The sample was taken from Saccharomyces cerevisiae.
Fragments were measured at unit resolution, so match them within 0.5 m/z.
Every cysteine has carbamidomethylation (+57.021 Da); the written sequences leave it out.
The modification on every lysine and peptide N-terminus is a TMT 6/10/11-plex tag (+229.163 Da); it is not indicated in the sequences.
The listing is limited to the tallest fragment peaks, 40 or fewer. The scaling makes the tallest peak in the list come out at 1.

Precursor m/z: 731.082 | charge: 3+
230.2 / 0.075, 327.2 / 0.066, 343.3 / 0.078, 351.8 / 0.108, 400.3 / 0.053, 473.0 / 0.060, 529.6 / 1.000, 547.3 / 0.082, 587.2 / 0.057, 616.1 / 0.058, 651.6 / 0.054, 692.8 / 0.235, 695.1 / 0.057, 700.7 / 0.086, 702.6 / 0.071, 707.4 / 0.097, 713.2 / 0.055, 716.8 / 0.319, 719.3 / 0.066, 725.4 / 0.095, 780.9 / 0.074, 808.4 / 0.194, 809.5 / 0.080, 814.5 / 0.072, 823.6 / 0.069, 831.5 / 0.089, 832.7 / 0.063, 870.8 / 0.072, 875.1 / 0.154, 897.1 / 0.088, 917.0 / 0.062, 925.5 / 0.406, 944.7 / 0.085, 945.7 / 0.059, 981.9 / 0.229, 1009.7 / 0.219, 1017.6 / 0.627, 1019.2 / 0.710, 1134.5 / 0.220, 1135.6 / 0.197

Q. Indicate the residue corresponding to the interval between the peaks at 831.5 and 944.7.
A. The match is leucine or isoleucine (L/I): gap 113.2, residue mass 113.1.

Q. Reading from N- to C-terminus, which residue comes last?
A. Arginine, written R.

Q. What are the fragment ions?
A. 343.3 b1; 351.8 y4^2; 400.3 b2; 473.0 y6^2; 529.6 y7^2; 547.3 b3; 692.8 y10^2; 702.6 y4; 707.4 b4; 725.4 precursor-18^3; 808.4 b5; 809.5 b5 13C; 831.5 y5; 925.5 y14^2; 944.7 y6; 945.7 y6 13C; 1134.5 b8; 1135.6 b8 13C

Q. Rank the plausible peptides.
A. LGFCTPNDIIELKGR 99%